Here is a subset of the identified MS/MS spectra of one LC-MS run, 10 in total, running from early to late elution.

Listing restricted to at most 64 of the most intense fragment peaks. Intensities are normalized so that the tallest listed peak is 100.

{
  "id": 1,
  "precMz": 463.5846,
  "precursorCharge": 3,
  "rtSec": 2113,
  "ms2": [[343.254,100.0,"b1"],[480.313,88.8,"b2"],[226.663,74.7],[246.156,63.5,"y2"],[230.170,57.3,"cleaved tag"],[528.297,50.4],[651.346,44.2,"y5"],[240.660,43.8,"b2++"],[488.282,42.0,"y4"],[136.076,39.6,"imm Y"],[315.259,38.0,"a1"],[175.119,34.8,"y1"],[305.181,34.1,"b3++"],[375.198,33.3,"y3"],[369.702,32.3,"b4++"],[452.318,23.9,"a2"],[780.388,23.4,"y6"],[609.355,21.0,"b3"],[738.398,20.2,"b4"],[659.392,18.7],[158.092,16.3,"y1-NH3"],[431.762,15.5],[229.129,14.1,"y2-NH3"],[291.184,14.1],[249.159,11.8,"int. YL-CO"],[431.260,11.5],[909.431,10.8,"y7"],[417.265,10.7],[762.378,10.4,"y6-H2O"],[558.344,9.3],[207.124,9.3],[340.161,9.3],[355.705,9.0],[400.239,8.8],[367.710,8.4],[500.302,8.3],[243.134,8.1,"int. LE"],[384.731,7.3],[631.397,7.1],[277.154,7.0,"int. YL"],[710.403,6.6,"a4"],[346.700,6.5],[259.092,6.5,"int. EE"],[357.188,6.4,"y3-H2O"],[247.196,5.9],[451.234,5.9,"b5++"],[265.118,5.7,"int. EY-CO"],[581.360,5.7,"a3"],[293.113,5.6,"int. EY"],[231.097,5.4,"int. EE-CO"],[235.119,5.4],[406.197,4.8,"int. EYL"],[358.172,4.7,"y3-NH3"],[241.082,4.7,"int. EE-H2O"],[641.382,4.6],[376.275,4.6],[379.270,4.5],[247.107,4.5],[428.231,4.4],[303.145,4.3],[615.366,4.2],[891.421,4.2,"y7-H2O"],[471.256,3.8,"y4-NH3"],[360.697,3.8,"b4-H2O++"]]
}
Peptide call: [+229.1629]-LHEEYLEAR, confident, 99%
Error: +1.5 ppm
Bonds covered: 8 of 8
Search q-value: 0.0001
Precursor neutral mass: 1387.732 Da

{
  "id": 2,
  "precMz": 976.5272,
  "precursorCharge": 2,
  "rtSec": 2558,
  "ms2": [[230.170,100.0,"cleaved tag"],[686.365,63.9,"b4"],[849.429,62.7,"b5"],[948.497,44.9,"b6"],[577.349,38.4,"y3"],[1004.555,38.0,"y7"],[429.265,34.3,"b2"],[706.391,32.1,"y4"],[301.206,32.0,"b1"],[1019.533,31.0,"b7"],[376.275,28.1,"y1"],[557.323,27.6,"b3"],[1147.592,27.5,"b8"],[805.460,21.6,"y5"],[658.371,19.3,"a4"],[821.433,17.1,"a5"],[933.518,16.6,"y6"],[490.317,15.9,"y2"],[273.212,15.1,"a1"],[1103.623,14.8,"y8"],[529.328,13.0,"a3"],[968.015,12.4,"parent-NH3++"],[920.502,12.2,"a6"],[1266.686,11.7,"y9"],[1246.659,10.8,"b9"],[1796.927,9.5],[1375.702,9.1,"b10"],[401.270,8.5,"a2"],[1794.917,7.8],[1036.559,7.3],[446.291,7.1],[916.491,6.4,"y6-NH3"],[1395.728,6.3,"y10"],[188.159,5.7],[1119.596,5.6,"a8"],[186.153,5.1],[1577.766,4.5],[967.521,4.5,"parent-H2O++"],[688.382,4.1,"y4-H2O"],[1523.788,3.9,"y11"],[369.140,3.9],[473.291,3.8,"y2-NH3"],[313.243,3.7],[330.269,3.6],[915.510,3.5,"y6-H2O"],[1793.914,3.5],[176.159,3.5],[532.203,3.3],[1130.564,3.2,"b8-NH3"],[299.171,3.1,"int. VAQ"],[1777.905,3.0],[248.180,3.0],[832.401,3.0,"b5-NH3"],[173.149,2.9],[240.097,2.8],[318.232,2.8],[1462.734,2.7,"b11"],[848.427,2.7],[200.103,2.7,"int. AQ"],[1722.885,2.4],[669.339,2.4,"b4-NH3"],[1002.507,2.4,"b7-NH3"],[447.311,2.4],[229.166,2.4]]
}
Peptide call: [+229.1629]-AQQEYVAQVESNK[+229.1629], confident, 99%
Error: -0.9 ppm
Bonds covered: 12 of 12
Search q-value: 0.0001
Precursor neutral mass: 1951.040 Da

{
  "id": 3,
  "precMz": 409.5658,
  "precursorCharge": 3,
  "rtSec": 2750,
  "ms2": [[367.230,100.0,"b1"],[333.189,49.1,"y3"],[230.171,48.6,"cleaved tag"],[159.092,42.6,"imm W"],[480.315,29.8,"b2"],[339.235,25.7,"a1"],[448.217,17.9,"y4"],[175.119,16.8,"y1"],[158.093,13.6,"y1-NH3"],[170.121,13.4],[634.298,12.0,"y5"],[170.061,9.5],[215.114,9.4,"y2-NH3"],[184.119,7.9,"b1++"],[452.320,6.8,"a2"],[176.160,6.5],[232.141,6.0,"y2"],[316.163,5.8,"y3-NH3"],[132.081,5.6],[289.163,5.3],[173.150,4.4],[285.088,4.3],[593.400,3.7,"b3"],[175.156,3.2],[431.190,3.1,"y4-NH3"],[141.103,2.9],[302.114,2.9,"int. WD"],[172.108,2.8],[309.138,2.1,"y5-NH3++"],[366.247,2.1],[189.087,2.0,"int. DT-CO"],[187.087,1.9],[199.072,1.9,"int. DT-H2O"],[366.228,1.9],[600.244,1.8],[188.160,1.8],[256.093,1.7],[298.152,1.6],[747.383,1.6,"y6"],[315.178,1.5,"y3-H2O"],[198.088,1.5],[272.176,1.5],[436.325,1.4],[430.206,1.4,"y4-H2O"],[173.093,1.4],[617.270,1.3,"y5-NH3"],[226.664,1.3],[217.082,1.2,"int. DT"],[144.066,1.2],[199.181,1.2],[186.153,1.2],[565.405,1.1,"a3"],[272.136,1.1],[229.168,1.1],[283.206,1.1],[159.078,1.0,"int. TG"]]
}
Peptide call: [+229.1629]-HLLWDTGR, confident, 99%
Error: -1.2 ppm
Bonds covered: 7 of 7
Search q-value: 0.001
Precursor neutral mass: 1225.676 Da

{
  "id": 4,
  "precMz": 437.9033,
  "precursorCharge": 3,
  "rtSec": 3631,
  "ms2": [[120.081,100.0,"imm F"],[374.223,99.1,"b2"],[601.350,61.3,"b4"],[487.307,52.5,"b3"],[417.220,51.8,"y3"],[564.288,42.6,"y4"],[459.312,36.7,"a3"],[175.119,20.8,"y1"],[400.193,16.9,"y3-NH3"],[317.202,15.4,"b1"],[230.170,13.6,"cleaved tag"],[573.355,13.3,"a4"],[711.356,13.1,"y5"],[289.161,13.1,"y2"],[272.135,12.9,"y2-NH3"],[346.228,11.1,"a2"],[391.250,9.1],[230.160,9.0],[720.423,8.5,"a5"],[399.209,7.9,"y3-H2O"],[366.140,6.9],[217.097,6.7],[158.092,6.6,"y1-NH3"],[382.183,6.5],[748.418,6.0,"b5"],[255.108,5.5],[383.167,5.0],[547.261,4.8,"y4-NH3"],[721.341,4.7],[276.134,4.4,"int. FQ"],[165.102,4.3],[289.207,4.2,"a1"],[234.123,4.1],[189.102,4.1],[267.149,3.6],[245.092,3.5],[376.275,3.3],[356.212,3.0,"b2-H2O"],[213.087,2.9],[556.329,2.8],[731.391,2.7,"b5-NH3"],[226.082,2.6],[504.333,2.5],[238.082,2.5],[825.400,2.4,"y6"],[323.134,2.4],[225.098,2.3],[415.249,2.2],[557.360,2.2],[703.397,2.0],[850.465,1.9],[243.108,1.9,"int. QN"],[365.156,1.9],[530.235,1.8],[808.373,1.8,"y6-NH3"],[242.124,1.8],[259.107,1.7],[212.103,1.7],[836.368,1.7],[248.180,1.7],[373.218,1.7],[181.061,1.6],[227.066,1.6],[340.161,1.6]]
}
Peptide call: [+229.1629]-SGINFFQNR, confident, 99%
Error: -4.1 ppm
Bonds covered: 8 of 8
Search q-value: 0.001
Precursor neutral mass: 1310.688 Da

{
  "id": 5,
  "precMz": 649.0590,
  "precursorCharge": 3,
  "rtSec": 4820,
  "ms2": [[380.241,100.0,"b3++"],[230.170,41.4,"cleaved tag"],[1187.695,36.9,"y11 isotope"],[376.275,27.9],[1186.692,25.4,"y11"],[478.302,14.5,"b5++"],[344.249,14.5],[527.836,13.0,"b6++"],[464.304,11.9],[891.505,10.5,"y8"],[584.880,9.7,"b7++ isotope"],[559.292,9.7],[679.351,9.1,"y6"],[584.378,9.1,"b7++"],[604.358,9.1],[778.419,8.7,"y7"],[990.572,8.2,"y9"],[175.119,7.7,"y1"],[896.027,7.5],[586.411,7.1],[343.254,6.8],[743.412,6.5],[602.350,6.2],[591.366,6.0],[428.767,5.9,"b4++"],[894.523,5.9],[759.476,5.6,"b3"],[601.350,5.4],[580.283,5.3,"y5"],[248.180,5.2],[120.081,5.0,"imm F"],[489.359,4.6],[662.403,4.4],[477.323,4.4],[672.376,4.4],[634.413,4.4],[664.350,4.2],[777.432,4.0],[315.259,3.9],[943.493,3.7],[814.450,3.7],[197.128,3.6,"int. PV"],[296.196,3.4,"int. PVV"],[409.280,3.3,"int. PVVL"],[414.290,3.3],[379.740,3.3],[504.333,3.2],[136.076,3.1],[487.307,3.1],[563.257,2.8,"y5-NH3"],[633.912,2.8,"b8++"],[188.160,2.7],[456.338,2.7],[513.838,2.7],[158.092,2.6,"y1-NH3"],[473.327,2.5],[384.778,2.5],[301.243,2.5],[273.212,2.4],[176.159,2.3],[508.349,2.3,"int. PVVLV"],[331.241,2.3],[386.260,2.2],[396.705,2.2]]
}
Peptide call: [+229.1629]-K[+229.1629]GDPVVLVVNSGFR, confident, 99%
Error: -0.5 ppm
Bonds covered: 8 of 13
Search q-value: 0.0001
Precursor neutral mass: 1944.155 Da

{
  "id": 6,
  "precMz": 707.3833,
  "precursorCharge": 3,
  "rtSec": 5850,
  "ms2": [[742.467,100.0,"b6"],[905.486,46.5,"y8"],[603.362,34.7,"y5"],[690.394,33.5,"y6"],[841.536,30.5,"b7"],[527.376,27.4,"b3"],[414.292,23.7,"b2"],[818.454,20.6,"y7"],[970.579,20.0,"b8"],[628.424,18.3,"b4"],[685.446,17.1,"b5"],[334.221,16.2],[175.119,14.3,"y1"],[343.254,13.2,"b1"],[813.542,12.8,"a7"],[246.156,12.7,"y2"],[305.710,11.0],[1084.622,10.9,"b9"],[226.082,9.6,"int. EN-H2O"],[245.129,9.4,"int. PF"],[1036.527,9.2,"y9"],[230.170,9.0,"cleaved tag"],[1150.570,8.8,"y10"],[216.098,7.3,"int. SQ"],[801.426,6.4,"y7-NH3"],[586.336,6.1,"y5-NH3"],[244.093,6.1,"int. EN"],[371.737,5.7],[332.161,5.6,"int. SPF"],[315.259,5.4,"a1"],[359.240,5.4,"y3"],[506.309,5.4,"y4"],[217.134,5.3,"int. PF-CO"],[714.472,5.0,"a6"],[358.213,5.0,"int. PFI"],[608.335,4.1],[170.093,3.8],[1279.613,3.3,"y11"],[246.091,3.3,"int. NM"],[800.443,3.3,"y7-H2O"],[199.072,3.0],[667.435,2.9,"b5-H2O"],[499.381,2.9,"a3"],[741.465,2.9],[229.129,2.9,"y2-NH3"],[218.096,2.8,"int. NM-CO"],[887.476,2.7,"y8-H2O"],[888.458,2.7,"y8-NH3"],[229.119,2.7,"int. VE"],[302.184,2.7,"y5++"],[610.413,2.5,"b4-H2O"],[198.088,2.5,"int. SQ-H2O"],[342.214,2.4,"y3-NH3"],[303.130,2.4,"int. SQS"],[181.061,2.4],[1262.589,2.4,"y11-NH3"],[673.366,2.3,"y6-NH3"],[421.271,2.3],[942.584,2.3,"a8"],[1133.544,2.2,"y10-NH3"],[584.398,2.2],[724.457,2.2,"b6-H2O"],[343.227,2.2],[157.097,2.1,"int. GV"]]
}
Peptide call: [+229.1629]-IALTGGVENMSQSPFIAR, confident, 99%
Error: -0.8 ppm
Bonds covered: 17 of 17
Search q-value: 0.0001
Precursor neutral mass: 2119.128 Da

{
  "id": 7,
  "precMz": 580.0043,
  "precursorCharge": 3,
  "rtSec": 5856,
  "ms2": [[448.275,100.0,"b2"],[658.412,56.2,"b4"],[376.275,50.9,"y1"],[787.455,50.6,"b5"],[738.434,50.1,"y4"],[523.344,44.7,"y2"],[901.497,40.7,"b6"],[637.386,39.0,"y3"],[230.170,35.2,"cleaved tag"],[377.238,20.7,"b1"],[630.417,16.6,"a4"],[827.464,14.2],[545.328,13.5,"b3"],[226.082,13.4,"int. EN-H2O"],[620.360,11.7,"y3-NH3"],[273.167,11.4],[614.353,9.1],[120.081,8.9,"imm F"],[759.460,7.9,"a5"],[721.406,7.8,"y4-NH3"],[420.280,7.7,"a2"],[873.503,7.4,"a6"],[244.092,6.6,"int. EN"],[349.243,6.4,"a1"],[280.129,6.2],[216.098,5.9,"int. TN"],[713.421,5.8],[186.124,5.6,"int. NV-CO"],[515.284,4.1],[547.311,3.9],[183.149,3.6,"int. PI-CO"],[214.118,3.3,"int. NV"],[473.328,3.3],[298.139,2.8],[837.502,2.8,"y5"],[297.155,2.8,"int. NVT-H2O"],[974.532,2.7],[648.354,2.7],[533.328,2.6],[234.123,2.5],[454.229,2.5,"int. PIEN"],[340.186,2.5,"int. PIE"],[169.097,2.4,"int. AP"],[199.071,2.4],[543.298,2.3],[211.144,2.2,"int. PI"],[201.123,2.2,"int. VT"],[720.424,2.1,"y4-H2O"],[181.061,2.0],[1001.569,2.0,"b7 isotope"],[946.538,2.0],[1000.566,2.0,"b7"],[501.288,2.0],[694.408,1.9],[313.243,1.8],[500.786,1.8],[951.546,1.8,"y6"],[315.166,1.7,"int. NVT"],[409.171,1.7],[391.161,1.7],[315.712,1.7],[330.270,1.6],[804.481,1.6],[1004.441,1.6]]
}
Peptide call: [+229.1629]-FAPIENVTNFK[+229.1629], confident, 99%
Error: +2.5 ppm
Bonds covered: 10 of 10
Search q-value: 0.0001
Precursor neutral mass: 1736.991 Da

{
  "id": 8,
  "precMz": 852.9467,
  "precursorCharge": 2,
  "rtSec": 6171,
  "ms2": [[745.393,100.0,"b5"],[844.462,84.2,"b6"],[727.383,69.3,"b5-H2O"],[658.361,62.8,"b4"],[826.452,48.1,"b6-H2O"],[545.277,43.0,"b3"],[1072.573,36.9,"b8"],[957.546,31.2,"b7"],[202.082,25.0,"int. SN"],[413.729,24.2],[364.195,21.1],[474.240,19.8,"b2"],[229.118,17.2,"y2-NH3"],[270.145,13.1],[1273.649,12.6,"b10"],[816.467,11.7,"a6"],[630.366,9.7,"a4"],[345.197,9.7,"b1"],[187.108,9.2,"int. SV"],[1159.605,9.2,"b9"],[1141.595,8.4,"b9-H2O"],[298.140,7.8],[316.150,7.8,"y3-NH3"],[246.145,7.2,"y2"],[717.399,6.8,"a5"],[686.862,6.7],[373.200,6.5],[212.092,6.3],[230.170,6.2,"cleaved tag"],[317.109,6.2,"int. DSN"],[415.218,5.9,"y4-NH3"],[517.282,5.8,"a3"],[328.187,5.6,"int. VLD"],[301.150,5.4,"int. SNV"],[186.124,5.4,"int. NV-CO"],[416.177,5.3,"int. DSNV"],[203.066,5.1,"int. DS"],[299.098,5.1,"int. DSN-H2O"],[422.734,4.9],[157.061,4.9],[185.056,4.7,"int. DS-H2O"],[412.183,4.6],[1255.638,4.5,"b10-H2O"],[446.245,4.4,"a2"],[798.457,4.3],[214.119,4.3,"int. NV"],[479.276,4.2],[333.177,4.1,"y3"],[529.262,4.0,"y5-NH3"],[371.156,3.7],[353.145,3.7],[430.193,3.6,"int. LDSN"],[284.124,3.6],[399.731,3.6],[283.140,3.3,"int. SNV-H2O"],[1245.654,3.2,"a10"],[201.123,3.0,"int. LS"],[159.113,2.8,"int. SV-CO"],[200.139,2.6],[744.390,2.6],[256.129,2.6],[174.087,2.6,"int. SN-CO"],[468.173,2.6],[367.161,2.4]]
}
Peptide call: [+229.1629]-DEALSVLDSNVSNL, confident, 99%
Error: +0.5 ppm
Bonds covered: 12 of 13
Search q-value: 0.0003
Precursor neutral mass: 1703.879 Da

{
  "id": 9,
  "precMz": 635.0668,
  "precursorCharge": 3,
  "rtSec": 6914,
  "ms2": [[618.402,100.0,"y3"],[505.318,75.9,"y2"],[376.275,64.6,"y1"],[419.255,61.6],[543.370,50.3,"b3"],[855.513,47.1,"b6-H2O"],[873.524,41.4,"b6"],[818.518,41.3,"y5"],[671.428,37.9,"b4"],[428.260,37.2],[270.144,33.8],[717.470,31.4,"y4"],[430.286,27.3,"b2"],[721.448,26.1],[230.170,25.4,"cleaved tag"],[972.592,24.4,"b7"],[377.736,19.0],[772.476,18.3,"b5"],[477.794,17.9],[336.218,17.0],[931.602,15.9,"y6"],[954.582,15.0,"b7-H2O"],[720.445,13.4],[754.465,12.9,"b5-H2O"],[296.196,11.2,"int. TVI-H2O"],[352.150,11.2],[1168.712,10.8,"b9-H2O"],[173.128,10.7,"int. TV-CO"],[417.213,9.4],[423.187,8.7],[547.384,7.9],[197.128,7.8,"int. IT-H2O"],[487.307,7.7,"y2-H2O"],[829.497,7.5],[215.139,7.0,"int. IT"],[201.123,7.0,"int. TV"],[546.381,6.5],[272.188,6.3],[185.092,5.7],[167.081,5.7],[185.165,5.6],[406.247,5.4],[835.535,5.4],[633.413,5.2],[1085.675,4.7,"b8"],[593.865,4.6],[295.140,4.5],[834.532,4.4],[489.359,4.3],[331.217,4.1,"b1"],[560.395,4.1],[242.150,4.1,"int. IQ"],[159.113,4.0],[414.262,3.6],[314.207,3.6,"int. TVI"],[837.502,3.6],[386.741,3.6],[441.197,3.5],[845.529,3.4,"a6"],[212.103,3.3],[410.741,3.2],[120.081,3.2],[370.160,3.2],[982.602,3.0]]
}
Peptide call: [+229.1629]-TVIQTTVITVIEK[+229.1629], confident, 99%
Error: -1.1 ppm
Bonds covered: 12 of 12
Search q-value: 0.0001
Precursor neutral mass: 1902.179 Da

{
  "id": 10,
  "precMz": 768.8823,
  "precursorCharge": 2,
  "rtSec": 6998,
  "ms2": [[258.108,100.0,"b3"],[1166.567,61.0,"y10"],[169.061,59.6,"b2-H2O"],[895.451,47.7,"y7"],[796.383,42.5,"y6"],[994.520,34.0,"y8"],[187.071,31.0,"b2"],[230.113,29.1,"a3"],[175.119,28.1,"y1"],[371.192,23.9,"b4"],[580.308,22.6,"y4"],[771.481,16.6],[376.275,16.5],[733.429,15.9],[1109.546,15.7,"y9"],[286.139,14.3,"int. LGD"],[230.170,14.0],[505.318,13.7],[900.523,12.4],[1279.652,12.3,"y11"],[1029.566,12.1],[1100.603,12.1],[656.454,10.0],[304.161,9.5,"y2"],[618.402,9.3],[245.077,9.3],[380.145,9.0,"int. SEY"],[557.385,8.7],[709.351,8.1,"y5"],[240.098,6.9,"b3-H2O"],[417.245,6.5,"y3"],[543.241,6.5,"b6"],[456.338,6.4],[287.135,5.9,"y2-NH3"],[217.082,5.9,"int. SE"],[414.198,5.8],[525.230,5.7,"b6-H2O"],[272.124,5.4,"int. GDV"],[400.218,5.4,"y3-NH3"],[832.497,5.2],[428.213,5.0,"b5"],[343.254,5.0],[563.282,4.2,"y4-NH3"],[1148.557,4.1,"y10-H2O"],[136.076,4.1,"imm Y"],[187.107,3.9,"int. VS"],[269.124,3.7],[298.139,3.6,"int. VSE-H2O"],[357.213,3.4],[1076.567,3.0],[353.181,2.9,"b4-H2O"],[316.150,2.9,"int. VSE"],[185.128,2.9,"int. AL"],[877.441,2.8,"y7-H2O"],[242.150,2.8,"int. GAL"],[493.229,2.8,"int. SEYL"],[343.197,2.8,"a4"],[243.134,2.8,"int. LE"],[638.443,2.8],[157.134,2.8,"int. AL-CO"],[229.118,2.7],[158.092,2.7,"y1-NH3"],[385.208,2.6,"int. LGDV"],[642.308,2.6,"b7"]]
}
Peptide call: [+42.0106]-SGALGDVVSEYLER, confident, 99%
Error: +2.1 ppm
Bonds covered: 12 of 13
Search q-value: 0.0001
Precursor neutral mass: 1535.750 Da

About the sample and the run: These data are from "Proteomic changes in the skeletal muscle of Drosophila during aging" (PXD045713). The sample is from Drosophila melanogaster. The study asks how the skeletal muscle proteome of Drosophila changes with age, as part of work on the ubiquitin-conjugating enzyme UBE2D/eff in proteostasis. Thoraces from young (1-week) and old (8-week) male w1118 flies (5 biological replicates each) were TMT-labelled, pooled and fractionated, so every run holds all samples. The sample: run type: fraction series; strain: w1118; material: thorax (skeletal muscle), male; mixed conditions: age 1 week and 8 weeks; fraction: 6. Peptides were produced with trypsin as the protease. The instrument was Orbitrap Fusion, and the fragmentation method was HCD.